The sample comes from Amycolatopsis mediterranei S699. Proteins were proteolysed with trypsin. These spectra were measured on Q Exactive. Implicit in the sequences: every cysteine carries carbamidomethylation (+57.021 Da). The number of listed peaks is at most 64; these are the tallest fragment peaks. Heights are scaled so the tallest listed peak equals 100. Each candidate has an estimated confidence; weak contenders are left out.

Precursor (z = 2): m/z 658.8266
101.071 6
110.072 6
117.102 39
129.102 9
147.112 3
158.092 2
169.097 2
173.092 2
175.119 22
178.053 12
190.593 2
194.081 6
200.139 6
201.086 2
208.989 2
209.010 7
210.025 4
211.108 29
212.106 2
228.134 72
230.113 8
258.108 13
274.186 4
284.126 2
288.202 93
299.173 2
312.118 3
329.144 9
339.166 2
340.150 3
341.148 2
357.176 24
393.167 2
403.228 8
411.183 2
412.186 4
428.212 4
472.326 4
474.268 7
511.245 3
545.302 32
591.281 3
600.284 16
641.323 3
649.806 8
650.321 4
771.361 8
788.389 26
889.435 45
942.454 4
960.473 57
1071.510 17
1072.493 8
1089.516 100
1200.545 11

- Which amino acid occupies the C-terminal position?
  That is arginine (R).

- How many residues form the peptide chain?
  Peptide length = 12 residues.

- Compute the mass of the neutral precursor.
  Applying (m/z − 1.00728) × 2 yields 1315.639 Da.

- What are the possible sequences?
  1) VQEATQDAADIR (0.99)

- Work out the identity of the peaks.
  y1+ 175.119, y2+ 288.202, y3+ 403.228, y4+ 474.268, y5+ 545.302, y7+ 788.389, y8+ 889.435, y9+ 960.473, y10+ 1089.516, b2+ 228.134, b3+ 357.176, b4+ 428.212, y1-NH3+ 158.092, y7-NH3+ 771.361, y9-H2O+ 942.454, y10-H2O+ 1071.510, y10-NH3+ 1072.493, y11-NH3+ 1200.545, y11-H2O++ 600.284, b2-NH3+ 211.108, b3-H2O+ 339.166, b3-NH3+ 340.150, b4-NH3+ 411.183, b5-H2O+ 511.245, a2+ 200.139, internal-AT 173.092, internal-EA 201.086, internal-TQ 230.113, internal-QE 258.108, internal-QEA 329.144, imm Q 101.071

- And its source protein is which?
  Chromosome segregation-related protein (RAM_07990, A0A9R0NT11), residues 210 to 221.